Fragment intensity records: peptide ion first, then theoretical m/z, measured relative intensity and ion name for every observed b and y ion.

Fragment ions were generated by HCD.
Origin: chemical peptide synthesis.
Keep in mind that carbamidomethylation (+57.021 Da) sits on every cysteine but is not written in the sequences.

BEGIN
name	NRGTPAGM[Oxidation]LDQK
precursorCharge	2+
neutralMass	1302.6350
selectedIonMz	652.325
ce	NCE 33
| m/e | RA | assignment |
| ----- | ----- | ----- |
| 147.113 | 359 | y1 |
| 271.151 | 124 | b2 |
| 275.171 | 745 | y2 |
| 328.173 | 49 | b3 |
| 390.198 | 237 | y3 |
| 401.187 | 173 | b8^2 |
| 429.220 | 551 | b4 |
| 457.729 | 59 | b9^2 |
| 503.282 | 126 | y4 |
| 515.243 | 44 | b10^2 |
| 579.272 | 47 | b11^2 |
| 597.310 | 262 | b6 |
| 654.332 | 300 | b7 |
| 707.339 | 51 | y6 |
| 801.367 | 331 | b8 |
| 875.429 | 210 | y8 |
| 914.451 | 173 | b9 |
| 1029.478 | 1000 | b10 |
| 1033.498 | 55 | y10 |
| 1157.537 | 269 | b11 |
END

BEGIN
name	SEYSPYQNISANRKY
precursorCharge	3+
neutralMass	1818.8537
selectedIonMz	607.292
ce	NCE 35
| m/e | RA | assignment |
| ----- | ----- | ----- |
| 182.081 | 388 | y1 |
| 217.082 | 1000 | b2 |
| 310.176 | 82 | y2 |
| 326.182 | 17 | y5^2 |
| 369.698 | 54 | y6^2 |
| 380.145 | 124 | b3 |
| 426.240 | 17 | y7^2 |
| 466.277 | 56 | y3 |
| 467.177 | 48 | b4 |
| 483.262 | 30 | y8^2 |
| 547.291 | 143 | y9^2 |
| 580.320 | 121 | y4 |
| 628.823 | 189 | y10^2 |
| 651.357 | 223 | y5 |
| 677.349 | 792 | y11^2 |
| 720.865 | 329 | y12^2 |
| 738.389 | 864 | y6 |
| 802.397 | 106 | y13^2 |
| 851.473 | 242 | y7 |
| 965.516 | 419 | y8 |
| 1093.575 | 304 | y9 |
| 1256.638 | 144 | y10 |
| 1353.691 | 78 | y11 |
END

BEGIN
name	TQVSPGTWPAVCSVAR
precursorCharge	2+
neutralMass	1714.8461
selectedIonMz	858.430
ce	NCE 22
| m/e | RA | assignment |
| ----- | ----- | ----- |
| 175.119 | 15 | y1 |
| 230.114 | 454 | b2 |
| 246.156 | 39 | y2 |
| 329.182 | 388 | b3 |
| 416.214 | 656 | b4 |
| 432.257 | 34 | y4 |
| 513.267 | 32 | b5 |
| 570.288 | 26 | b6 |
| 592.287 | 149 | y5 |
| 650.827 | 732 | y12^2 |
| 671.336 | 165 | b7 |
| 691.356 | 35 | y6 |
| 694.343 | 468 | y13^2 |
| 743.877 | 225 | y14^2 |
| 762.393 | 14 | y7 |
| 807.906 | 12 | y15^2 |
| 857.415 | 463 | b8 |
| 859.445 | 1000 | y8 |
| 1025.505 | 14 | b10 |
| 1045.525 | 247 | y9 |
| 1124.573 | 46 | b11 |
| 1146.572 | 37 | y10 |
| 1203.594 | 44 | y11 |
| 1300.647 | 845 | y12 |
| 1387.679 | 235 | y13 |
| 1486.747 | 83 | y14 |
END

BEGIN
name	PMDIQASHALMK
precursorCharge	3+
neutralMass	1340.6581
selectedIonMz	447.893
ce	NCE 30
| m/e | RA | assignment |
| ----- | ----- | ----- |
| 147.113 | 638 | y1 |
| 229.101 | 242 | b2 |
| 278.153 | 402 | y2 |
| 300.170 | 47 | y5^2 |
| 343.686 | 54 | y6^2 |
| 344.127 | 556 | b3 |
| 379.205 | 57 | y7^2 |
| 391.237 | 227 | y3 |
| 440.703 | 640 | b8^2 |
| 443.234 | 136 | y8^2 |
| 457.212 | 238 | b4 |
| 462.274 | 408 | y4 |
| 476.221 | 1000 | b9^2 |
| 499.776 | 354 | y9^2 |
| 532.763 | 238 | b10^2 |
| 557.290 | 348 | y10^2 |
| 585.270 | 174 | b5 |
| 599.333 | 321 | y5 |
| 622.810 | 309 | y11^2 |
| 656.307 | 52 | b6 |
| 686.365 | 536 | y6 |
| 743.339 | 49 | b7 |
| 757.403 | 943 | y7 |
| 885.461 | 449 | y8 |
| 951.435 | 50 | b9 |
| 998.545 | 38 | y9 |
| 1113.572 | 53 | y10 |
END

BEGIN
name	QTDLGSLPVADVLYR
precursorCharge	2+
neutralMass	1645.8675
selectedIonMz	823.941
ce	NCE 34
| m/e | RA | assignment |
| ----- | ----- | ----- |
| 175.119 | 64 | y1 |
| 230.114 | 70 | b2 |
| 338.182 | 27 | y2 |
| 345.140 | 90 | b3 |
| 451.266 | 38 | y3 |
| 458.225 | 24 | b4 |
| 466.764 | 31 | y8^2 |
| 515.246 | 17 | b5 |
| 550.335 | 174 | y4 |
| 595.332 | 22 | y11^2 |
| 602.278 | 23 | b6 |
| 665.362 | 47 | y5 |
| 715.362 | 16 | b7 |
| 736.399 | 90 | y6 |
| 835.467 | 36 | y7 |
| 932.520 | 1000 | y8 |
| 1045.604 | 126 | y9 |
| 1132.636 | 130 | y10 |
| 1189.658 | 339 | y11 |
| 1302.742 | 71 | y12 |
| 1417.769 | 84 | y13 |
| 1518.816 | 8 | y14 |
END

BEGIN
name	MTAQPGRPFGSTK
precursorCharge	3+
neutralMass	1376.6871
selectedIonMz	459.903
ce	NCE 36
| m/e | RA | assignment |
| ----- | ----- | ----- |
| 147.113 | 208 | y1 |
| 233.095 | 113 | b2 |
| 248.160 | 110 | y2 |
| 304.133 | 13 | b3 |
| 335.193 | 40 | y3 |
| 392.214 | 61 | y4 |
| 425.233 | 22 | y8^2 |
| 473.759 | 466 | y9^2 |
| 537.788 | 16 | y10^2 |
| 539.282 | 21 | y5 |
| 573.307 | 33 | y11^2 |
| 623.831 | 27 | y12^2 |
| 636.335 | 138 | y6 |
| 849.458 | 91 | y8 |
| 946.510 | 1000 | y9 |
| 1074.569 | 45 | y10 |
END